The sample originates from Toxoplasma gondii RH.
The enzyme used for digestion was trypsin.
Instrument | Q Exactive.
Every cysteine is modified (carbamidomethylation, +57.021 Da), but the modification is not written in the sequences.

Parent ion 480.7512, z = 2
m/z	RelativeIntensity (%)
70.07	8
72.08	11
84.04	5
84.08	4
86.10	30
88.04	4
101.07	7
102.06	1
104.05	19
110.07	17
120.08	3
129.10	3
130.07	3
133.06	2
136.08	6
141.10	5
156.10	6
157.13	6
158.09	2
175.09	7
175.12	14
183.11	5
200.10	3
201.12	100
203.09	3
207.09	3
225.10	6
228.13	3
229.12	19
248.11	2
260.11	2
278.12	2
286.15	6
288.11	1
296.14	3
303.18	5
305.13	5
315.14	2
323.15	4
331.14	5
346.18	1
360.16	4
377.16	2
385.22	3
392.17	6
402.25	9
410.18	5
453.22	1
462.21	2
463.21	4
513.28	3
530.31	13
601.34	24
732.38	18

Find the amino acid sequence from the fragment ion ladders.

Precursor: m/z 480.7512; charge: 2+; neutral mass: 959.488 Da.

Reading the y ions from the C-terminus, with water plus a proton (19.018) as the start:
y1 175.12: +156.10 = R
y2 303.18: +128.06 = Q
y3 402.25: +99.07 = V
y4 530.31: +128.06 = Q
y5 601.34: +71.03 = A
y6 732.38: +131.04 = M
Interval from the last y ion to the full peptide (MH+): 228.12 = a gap, perhaps D + L/I, or E + V

The b ladder begins at 1.007 (a proton) and is read from the N-terminus:
b2 229.12: +228.11 = a gap, perhaps D + L/I, or E + V, or M + P
b3 360.16: +131.04 = M

What the steps support is {228.11}MAQVQR; they leave the rest open.

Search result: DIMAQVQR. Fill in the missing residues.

228.11 = DI (calculated 228.111)
Total: 959.486 Da calculated, 959.488 Da from the precursor.

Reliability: high, 99%
Peak identities:
72.08	imm(V)
84.04	imm(Q-NH3)
86.10	imm(L/I)
88.04	a1
101.07	imm(Q)
104.05	imm(M)
158.09	y1-NH3
175.09	internal MA-CO
175.12	y1
200.10	internal AQ
201.12	a2
203.09	internal MA
228.13	internal QV
229.12	b2
286.15	y2-NH3
303.18	y2
331.14	internal MAQ
360.16	b3
385.22	y3-NH3
402.25	y3
513.28	y4-NH3
530.31	y4
601.34	y5
732.38	y6